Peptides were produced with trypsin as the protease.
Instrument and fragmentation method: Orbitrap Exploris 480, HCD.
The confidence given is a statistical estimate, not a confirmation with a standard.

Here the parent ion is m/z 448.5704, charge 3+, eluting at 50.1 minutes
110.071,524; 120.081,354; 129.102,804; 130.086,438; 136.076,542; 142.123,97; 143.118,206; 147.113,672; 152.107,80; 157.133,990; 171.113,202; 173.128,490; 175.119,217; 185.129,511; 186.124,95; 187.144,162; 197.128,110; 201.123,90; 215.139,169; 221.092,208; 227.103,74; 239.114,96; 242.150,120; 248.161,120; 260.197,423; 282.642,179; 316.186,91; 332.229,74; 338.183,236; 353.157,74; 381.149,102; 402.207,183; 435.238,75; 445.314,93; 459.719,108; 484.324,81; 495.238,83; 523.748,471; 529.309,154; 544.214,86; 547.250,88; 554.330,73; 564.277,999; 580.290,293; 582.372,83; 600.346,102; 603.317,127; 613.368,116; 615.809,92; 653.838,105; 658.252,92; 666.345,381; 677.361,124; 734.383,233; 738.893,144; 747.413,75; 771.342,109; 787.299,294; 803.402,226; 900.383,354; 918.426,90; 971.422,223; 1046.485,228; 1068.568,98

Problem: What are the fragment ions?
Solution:
m/z 147.11: y1
m/z 260.20: y2
m/z 666.35: y6
m/z 803.40: y7
m/z 402.21: y7²⁺
m/z 918.43: y8
m/z 459.72: y8²⁺
m/z 495.24: y9²⁺
m/z 1046.49: y10
m/z 523.75: y10²⁺
m/z 580.29: y11²⁺
m/z 615.81: y12²⁺
m/z 185.13: b2
m/z 129.10: y1-H2O
m/z 130.09: y1-NH3
m/z 157.13: a2
m/z 143.12: int. LG-CO
m/z 171.11: int. LG
m/z 221.09: int. GY
m/z 242.15: int. ALG
m/z 381.15: int. GADH
m/z 110.07: immonium H
m/z 136.08: immonium Y

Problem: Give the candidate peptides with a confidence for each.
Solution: IALGADHGGYELK (almost certain)

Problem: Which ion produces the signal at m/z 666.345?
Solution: The signal at m/z 666.345 is annotated y6: the last 6 residues (GGYELK), charge 1+.

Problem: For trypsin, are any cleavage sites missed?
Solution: No missed cleavages.

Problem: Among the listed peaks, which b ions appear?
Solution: b2.

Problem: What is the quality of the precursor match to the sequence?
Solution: The m/z calculates to 448.5700, so the error is +0.9 ppm.